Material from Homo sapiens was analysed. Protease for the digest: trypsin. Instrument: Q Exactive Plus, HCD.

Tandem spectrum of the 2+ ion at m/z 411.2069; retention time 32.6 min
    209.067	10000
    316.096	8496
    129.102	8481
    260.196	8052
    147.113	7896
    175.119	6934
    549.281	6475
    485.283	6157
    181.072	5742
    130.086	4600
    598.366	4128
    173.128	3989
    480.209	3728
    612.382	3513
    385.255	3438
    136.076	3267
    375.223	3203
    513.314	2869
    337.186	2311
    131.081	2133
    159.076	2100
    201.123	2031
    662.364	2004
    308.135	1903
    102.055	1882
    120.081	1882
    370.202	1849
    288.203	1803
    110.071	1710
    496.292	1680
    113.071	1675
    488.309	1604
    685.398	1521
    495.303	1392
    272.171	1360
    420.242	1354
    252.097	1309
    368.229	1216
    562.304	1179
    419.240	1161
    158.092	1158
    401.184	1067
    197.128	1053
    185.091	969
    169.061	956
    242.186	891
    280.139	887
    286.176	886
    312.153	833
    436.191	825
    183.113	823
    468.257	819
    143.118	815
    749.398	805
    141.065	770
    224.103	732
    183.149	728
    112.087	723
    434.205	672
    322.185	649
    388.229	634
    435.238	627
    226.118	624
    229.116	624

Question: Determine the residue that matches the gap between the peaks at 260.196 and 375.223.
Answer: The gap is 115.027, which matches aspartate (D), residue mass 115.027.

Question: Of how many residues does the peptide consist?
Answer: Residues: 7.

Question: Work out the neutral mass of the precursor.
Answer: 820.399 Da, obtained as 2 × (m/z − 1.00728).

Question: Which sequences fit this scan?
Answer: EGM(ox)IDIK
ID confidence: very high, 99%

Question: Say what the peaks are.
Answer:
b3-H2O	316.096
y1-H2O	129.102
y2	260.196
y1	147.113
y1-NH3	130.086
y3	375.223
a2	159.076
a1	102.055
y4	488.309
b2-H2O	169.061
y2-H2O	242.186

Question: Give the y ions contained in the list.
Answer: y1, y2, y3 and y4.

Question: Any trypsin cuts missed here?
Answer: Missed cleavages: none.